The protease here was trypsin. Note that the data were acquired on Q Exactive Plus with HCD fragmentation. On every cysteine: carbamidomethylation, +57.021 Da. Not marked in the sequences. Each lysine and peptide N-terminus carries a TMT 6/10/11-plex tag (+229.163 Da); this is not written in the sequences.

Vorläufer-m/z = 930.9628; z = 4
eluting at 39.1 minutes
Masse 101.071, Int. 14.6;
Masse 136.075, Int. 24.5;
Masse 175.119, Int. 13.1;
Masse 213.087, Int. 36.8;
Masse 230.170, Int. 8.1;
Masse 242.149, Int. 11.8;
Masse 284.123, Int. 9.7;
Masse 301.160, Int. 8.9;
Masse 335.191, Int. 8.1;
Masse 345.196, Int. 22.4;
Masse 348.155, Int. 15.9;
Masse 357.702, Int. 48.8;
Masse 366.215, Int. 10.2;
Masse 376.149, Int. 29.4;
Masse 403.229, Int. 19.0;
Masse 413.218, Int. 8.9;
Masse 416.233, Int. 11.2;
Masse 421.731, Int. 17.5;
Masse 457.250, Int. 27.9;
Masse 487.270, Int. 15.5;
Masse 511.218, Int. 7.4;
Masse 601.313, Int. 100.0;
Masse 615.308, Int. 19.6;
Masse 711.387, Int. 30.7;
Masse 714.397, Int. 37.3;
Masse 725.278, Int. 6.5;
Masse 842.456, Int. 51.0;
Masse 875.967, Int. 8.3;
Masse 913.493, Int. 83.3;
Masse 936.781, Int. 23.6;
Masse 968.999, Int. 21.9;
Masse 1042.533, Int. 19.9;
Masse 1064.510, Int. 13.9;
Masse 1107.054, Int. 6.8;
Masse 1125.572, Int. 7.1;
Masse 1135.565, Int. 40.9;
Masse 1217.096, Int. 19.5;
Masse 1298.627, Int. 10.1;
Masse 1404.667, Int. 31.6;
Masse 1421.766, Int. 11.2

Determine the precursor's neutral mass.
Neutral mass: 3719.822 Da; formula: (m/z − 1.00728) × 4.

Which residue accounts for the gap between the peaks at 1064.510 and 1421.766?
A residue mass of 357.258, that of lysine (K) with a TMT 6/10/11-plex tag, matches the observed gap of 357.256.

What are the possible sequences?
N[+0.9840]AANLQAPDYYGEFGETLDKPSHQPDVER (prob. 0.99)

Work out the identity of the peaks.
imm. Q 101.071 | imm. Y 136.075 | y1 175.119 | int(PD) 213.087 | whole tag 230.170 | int(LQ) 242.149 | int(APD) 284.123 | b1 345.196 | int(PDY) 376.149 | y3 403.229 | b2 416.233 | b3 487.270 | b4 601.313 | y5 615.308 | y10 2+ 711.387 | b5 714.397 | int(PDYYGE) 725.278 | b6 842.456 | y13 2+ 875.967 | b7 913.493 | y22 3+ 936.781 | y15 2+ 968.999 | y16 2+ 1042.533 | y9 1064.510 | y17 2+ 1107.054 | b9 1125.572 | y18 2+ 1135.565 | y19 2+ 1217.096 | y20 2+ 1298.627 | y22 2+ 1404.667 | y10 1421.766

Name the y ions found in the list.
y1, y3, y5, y9, y10, y13, y15, y16, y17, y18, y19, y20 and y22.

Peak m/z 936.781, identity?
The peak at m/z 936.781 is assigned to y22 3+, which represents the last 22 residues (PDYYGEFGETLDKPSHQPDVER), charge 3+.

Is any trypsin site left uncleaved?
Missed cleavages: none.